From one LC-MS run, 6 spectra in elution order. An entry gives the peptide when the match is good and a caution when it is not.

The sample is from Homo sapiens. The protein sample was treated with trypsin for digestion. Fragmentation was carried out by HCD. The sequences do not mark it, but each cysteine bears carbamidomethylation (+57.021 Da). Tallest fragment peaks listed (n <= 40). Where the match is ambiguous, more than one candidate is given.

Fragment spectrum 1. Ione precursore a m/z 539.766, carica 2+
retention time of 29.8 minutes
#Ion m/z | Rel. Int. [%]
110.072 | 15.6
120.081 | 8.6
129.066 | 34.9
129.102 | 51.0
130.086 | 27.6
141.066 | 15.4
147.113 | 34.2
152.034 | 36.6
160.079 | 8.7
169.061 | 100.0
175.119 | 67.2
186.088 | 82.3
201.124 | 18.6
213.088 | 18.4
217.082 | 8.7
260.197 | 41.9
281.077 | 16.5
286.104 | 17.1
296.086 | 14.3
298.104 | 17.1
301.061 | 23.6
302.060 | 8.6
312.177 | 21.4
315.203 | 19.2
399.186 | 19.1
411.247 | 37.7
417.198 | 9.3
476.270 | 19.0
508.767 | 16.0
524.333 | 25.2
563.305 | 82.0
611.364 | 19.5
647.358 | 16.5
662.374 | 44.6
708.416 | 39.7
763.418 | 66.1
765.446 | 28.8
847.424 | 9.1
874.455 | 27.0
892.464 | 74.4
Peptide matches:
- GQETVSSELK isolated at M+1, probability 70%
- GQ(+0.98)ETVSSELK, probability 15%
Annotated peaks for the first candidate: 147.113: y1, 260.197: y2, 476.270: y4, 563.305: y5, 662.374: y6, 763.418: y7, 892.464: y8, 186.088: b2, 129.102: y1-H2O, 130.086: y1-NH3, 874.455: y8-H2O, 169.061: b2-NH3, 298.104: b3-NH3, 201.124: int(TV), 217.082: int(SE), 417.198: int(ETVS)

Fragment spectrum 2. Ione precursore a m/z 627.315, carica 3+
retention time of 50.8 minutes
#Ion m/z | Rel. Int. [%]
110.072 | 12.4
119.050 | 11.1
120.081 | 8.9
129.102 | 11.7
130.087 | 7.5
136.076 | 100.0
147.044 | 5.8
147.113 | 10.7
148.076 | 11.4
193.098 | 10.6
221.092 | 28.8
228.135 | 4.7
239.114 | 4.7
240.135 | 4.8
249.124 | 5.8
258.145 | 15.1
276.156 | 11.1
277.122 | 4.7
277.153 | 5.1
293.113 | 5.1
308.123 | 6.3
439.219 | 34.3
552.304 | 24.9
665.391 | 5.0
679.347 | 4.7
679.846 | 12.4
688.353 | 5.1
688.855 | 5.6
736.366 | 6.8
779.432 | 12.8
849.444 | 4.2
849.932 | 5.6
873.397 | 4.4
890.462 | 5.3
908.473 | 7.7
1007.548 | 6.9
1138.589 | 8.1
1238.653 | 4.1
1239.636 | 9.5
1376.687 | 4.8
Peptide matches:
- YGSPVHTMVQ(+0.98)NIIYEK, probability 98%
Chemical formula: C85H130N20O26S | Calculated mass: 1878.9186 Da | Explained intensity: 83%
Annotated peaks: 147.113: y1, 276.156: y2, 439.219: y3, 552.304: y4, 665.391: y5, 779.432: y6, 908.473: y7, 1007.548: y8, 1138.589: y9, 1239.636: y10, 1376.687: y11, 688.855: y11^2, 221.092: b2, 308.123: b3, 873.397: b8, 129.102: y1-H2O, 130.087: y1-NH3, 258.145: y2-H2O, 890.462: y7-H2O, 679.846: y11-H2O^2, 849.932: y15-H2O^2, 193.098: a2, 228.135: int(NI), 239.114: int(HT), 277.153: int(IY), 293.113: int(YE), 110.072: immonium H, 136.076: immonium Y

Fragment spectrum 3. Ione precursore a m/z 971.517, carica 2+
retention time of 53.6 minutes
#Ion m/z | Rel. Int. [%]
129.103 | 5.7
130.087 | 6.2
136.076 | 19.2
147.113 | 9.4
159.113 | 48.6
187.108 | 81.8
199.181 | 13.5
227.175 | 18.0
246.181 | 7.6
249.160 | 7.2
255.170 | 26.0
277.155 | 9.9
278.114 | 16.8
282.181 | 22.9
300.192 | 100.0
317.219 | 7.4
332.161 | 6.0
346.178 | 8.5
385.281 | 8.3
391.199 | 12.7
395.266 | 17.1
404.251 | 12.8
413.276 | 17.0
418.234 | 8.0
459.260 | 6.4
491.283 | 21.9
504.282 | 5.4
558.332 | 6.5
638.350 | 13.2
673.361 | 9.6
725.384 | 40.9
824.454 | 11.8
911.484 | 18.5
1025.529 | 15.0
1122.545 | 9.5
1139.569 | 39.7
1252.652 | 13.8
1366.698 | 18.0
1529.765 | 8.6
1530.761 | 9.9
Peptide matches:
- SVLLYNINNSVSFSSAVK, probability 99%
Chemical formula: C87H140N22O28 | Calculated mass: 1941.0207 Da | Explained intensity: 93%
Annotated peaks: 147.113: y1, 246.181: y2, 317.219: y3, 404.251: y4, 491.283: y5, 638.350: y6, 725.384: y7, 824.454: y8, 911.484: y9, 1025.529: y10, 1139.569: y11, 1252.652: y12, 1366.698: y13, 1529.765: y14, 187.108: b2, 300.192: b3, 413.276: b4, 129.103: y1-H2O, 130.087: y1-NH3, 1122.545: y11-NH3, 282.181: b3-H2O, 395.266: b4-H2O, 558.332: b5-H2O, 673.361: b6-NH3, 159.113: a2, 385.281: a4, 199.181: int(LL-CO), 227.175: int(LL), 249.160: int(LY-CO), 277.155: int(LY), 278.114: int(YN), 391.199: int(LYN), 504.282: int(LLYN), 136.076: immonium Y, 1530.761: y14 isotope

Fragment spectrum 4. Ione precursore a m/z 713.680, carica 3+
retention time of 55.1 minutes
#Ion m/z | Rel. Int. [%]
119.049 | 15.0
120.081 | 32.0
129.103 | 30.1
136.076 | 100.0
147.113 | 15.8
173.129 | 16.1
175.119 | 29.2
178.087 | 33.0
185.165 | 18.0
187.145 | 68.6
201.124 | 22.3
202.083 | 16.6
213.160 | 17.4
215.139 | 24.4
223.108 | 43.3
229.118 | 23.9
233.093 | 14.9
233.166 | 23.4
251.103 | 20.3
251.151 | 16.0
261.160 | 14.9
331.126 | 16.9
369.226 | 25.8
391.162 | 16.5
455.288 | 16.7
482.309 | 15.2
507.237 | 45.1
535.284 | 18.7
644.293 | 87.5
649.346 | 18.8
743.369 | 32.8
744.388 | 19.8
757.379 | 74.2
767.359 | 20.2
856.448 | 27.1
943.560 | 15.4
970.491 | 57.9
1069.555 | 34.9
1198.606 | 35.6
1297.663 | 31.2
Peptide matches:
- YSSN(+0.98)EFIVEVNVLHSMNR, probability 65%
- YSSNEFIVEVNVLHSMNR isolated at M+1, probability 30%
Annotated peaks for the first candidate: 175.119: y1, 507.237: y4, 644.293: y5, 757.379: y6, 856.448: y7, 970.491: y8, 1069.555: y9, 535.284: y9^2, 1198.606: y10, 1297.663: y11, 649.346: y11^2, 251.103: b2, 233.093: b2-H2O, 223.108: a2, 185.165: int(IV-CO), 201.124: int(VE-CO), 213.160: int(IV), 229.118: int(VE), 233.166: int(FI-CO), 251.151: int(LH), 261.160: int(FI), 120.081: immonium F, 136.076: immonium Y

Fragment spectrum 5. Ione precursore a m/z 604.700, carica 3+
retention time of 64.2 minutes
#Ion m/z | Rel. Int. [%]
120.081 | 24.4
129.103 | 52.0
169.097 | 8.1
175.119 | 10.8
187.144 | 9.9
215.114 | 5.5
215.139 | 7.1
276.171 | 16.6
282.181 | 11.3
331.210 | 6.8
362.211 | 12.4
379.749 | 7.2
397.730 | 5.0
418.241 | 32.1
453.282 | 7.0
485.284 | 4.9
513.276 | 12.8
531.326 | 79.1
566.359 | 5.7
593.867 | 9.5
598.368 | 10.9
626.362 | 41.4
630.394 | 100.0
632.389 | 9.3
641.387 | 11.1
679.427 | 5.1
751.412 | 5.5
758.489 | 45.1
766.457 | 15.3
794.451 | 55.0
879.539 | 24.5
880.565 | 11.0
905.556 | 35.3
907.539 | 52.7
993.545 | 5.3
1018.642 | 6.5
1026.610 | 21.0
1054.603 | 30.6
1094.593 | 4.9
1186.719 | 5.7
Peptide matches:
- DRAGLLPALFKVLSVGR, probability 99%
Chemical formula: C83H142N24O21 | Calculated mass: 1811.0781 Da | Explained intensity: 86%
Annotated peaks: 175.119: y1, 331.210: y3, 418.241: y4, 531.326: y5, 630.394: y6, 758.489: y7, 379.749: y7^2, 905.556: y8, 453.282: y8^2, 1018.642: y9, 593.867: y11^2, 566.359: y16^3, 513.276: b5, 626.362: b6, 362.211: b7^2, 794.451: b8, 397.730: b8^2, 907.539: b9, 1054.603: b10, 641.387: b12^2, 215.114: y2-NH3, 485.284: a5, 598.368: a6, 766.457: a8, 879.539: a9, 1026.610: a10, 169.097: int(PA), 276.171: int(FK), 282.181: int(LPA), 120.081: immonium F

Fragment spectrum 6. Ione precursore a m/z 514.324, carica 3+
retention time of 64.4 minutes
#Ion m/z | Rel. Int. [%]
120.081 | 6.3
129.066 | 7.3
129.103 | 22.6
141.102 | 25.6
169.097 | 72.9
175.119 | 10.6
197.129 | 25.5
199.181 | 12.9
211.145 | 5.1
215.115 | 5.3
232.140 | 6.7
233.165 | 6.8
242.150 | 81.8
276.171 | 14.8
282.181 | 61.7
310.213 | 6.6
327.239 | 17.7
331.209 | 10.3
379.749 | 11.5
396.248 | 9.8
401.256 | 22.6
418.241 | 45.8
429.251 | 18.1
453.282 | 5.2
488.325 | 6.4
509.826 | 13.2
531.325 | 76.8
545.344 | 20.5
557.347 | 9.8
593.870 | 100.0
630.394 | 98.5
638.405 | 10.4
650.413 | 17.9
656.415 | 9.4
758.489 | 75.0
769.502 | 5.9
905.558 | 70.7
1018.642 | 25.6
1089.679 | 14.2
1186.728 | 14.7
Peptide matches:
- AGLLPALFKVLSVGR, probability 99%
Chemical formula: C73H125N19O17 | Calculated mass: 1539.9501 Da | Explained intensity: 87%
Annotated peaks: 175.119: y1, 232.140: y2, 331.209: y3, 418.241: y4, 531.325: y5, 630.394: y6, 758.489: y7, 379.749: y7^2, 905.558: y8, 453.282: y8^2, 1018.642: y9, 509.826: y9^2, 1089.679: y10, 545.344: y10^2, 1186.728: y11, 593.870: y11^2, 650.413: y12^2, 129.066: b2, 242.150: b3, 215.115: y2-NH3, 141.102: int(PA-CO), 169.097: int(PA), 211.145: int(LP), 276.171: int(FK), 282.181: int(LPA), 429.251: int(PALF), 488.325: int(LFKV), 557.347: int(PALFK), 656.415: int(PALFKV), 120.081: immonium F